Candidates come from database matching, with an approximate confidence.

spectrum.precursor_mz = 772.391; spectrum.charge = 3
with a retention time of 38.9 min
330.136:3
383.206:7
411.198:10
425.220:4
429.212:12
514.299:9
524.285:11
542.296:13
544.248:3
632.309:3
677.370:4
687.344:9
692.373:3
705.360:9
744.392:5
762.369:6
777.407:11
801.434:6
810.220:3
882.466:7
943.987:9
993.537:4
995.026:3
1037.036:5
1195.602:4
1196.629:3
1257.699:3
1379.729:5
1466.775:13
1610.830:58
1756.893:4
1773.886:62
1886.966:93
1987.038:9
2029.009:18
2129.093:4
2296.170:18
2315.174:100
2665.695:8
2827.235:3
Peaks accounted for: {"b5": 330.136, "b6-18": 411.198, "b6": 429.212, "a7": 514.299, "b7-18": 524.285, "b7": 542.296, "b8-18": 687.344, "b8": 705.360, "y6": 744.392, "b9": 762.369, "y15^2": 777.407, "y18^2": 943.987, "y19^2": 993.537, "y20^2": 1037.036, "y11": 1195.602, "y13": 1379.729, "y14": 1466.775, "y16": 1610.830, "y17-17": 1756.893, "y17": 1773.886, "y18": 1886.966, "p": 2315.174}
Plausible peptides: {"AGGGSVLYGSSAIGGSIHLNNDLR": 0.90}
Monoisotopic mass: 2314.1666 Da | Cleavages seen: 10 of 23 | Measured neutral mass: 2314.151 Da

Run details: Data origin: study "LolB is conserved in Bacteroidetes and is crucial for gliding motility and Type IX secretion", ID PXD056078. Sample organism: Flavobacterium johnsoniae. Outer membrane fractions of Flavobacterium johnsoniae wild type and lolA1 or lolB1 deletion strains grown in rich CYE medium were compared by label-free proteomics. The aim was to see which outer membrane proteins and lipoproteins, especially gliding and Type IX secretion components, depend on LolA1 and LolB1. Enzyme: trypsin. Instrument used: timsTOF Pro.